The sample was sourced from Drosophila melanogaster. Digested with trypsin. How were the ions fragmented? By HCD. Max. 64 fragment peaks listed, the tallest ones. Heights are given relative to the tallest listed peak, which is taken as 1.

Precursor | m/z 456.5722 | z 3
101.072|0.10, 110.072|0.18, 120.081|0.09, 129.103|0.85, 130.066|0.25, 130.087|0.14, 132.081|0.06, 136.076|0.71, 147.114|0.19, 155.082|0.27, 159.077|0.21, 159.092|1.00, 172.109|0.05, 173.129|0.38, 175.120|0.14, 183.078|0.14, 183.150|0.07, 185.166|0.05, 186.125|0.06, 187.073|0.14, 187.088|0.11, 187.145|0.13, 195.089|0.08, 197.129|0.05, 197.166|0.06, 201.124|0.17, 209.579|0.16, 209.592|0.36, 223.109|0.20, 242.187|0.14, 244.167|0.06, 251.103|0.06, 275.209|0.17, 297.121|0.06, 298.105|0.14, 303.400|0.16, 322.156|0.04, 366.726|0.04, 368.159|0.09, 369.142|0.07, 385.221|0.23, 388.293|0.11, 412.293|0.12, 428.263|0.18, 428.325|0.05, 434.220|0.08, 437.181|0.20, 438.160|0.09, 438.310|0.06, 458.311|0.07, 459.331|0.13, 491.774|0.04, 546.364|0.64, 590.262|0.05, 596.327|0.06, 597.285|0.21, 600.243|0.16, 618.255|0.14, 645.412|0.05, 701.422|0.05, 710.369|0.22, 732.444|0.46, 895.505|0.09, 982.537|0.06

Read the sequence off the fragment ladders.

Precursor (3+) at m/z 456.5722: neutral mass 1366.695 Da.

y series, read from the C-terminus, starting from water plus a proton (19.018):
y1 147.114: +128.096 = K
y2 275.209: +128.095 = K
y3 388.293: +113.084 = L/I
y4 459.331: +71.038 = A
y5 546.364: +87.033 = S
y6 732.444: +186.080 = W
y7 895.505: +163.061 = Y
y8 982.537: +87.032 = S
From the last y ion to the intact peptide (MH+): 385.17 = a stretch of undetermined residues

These steps get as far as <gap 385.17>SYWSALKK, leaving the gaps open. Each L may be isoleucine.

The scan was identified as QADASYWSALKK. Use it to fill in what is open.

- QADA: calculated 385.160, observed 385.17
Peptide mass: 1366.688 Da (calculated).

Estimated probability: 99%
Annotated peaks: a1 101.072, y1-H2O 129.103, y1-NH3 130.087, imm. Y 136.076, y1 147.114, int(AS) 159.077, imm. W 159.092, a2 172.109, b2-NH3 183.078, int(AD) 187.073, int(SY-CO) 223.109, int(LK) 242.187, int(SY) 251.103, y2 275.209, b3-H2O 297.121, b3-NH3 298.105, y6++ 366.726, b4-H2O 368.159, b4-NH3 369.142, y3 388.293, int(SYW) 437.181, y4 459.331, y8++ 491.774, y5 546.364, b6-H2O 618.255, y6 732.444, y7 895.505, y8 982.537